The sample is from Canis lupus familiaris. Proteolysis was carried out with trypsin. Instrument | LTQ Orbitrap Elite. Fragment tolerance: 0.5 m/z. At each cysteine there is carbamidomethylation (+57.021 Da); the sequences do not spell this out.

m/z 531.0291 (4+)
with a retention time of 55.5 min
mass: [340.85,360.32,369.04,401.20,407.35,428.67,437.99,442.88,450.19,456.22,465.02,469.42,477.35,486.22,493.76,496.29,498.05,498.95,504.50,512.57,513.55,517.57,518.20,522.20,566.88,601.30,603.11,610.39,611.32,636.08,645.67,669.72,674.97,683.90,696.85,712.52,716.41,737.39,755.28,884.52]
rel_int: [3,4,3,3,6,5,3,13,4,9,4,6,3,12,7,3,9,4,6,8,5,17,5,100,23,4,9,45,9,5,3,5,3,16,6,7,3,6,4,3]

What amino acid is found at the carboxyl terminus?
Lysine (K)

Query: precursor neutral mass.
2120.087 Da, obtained as 4 × (m/z − 1.00728).

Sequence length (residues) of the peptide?
Residue count: 21.

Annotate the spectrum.
517.57 = y4; 716.41 = y6 +AQ; 566.88 = y10²⁺; 610.39 = y11²⁺ +S; 683.90 = y12²⁺ +F; 456.22 = y12³⁺; 712.52 = y13²⁺ +G; 603.11 = y17³⁺; 755.28 = b9; 737.39 = b9-H2O; 442.88 = b10-H2O²⁺; 486.22 = b11-H2O²⁺

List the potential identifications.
{"GGTVKPASGFSATEDAQTLRK": 0.99}

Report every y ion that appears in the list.
y4, y6, y10, y11, y12, y13 and y17.

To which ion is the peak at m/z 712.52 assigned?
m/z 712.52 is due to y13²⁺, that is, the last 13 residues (GFSATEDAQTLRK), charge 2+.

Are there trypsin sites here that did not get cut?
1: after R20.

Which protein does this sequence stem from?
Annexin A4 (ANXA4, P50994), residues 5 to 25.